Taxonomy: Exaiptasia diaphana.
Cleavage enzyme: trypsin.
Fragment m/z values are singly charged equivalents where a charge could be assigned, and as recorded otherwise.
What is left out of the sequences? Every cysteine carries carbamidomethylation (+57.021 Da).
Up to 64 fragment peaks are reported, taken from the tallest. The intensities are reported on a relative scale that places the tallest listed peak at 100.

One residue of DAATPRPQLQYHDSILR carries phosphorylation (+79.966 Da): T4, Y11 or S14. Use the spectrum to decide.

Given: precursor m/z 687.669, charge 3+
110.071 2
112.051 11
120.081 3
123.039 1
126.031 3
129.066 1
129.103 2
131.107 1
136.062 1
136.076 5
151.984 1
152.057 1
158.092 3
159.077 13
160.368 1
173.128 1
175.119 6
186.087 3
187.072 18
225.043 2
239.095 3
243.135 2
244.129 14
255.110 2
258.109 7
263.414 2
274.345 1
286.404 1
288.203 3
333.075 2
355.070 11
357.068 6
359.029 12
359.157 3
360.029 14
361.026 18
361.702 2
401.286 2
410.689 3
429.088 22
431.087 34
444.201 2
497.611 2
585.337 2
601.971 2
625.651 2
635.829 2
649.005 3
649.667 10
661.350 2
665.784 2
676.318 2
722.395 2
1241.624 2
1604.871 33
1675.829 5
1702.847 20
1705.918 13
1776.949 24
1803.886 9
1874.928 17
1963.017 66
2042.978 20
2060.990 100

The location is S14: DAATPRPQLQYHDS(ph)ILR. Ion(s) y6++ at 410.689 and b11+ at 1241.624: match for S14, no match for Y11. Looking at b4+ at 359.157, y6++ at 410.689 and y13+ at 1702.847, the match is with S14, not with T4.

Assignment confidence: high, 99%
Fragment ions:
- immonium H, 110.071
- immonium Y, 136.076
- y1-NH3+, 158.092
- a2+, 159.077
- y1+, 175.119
- b2+, 187.072
- AAT internal, 244.129
- b3+, 258.109
- y2+, 288.203
- b4+, 359.157
- y6-H3PO4++, 361.702
- y3+, 401.286
- y6++, 410.689
- y5-H3PO4+, 585.337
- y14+++, 601.971
- y15+++, 625.651
- y6-H3PO4+, 722.395
- b11+, 1241.624
- y13-H3PO4+, 1604.871
- b15-H3PO4+, 1675.829
- y13+, 1702.847
- y14-H3PO4+, 1705.918
- y15-H3PO4+, 1776.949
- y14+, 1803.886
- y15+, 1874.928
- precursor+, 2060.990